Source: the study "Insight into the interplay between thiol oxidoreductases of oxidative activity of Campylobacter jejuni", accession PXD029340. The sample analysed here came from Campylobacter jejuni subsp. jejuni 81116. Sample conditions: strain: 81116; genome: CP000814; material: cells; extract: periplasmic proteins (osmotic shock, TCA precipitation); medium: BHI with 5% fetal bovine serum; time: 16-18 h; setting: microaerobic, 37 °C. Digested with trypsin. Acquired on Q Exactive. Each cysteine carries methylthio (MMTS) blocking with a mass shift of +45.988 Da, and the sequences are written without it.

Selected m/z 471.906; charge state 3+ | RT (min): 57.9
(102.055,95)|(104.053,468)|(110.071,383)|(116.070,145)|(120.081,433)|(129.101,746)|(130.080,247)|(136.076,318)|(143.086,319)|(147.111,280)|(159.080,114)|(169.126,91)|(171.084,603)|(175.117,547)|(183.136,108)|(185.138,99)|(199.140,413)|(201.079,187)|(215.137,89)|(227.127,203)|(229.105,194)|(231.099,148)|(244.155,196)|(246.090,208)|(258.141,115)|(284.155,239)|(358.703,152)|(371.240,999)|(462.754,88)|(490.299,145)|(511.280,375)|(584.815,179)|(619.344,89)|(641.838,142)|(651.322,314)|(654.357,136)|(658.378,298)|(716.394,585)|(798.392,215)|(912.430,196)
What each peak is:
- 175.117: y1
- 371.240: y3
- 654.357: y6
- 462.754: y8++
- 511.280: y9++
- 584.815: y10++
- 641.838: y11++
- 246.090: b2
- 651.322: int PNRPAD
- 104.053: imm(M)
- 120.081: imm(F)
Peptide: MNFPNRPADPVR 99%
Monoisotopic mass: 1412.6983 Da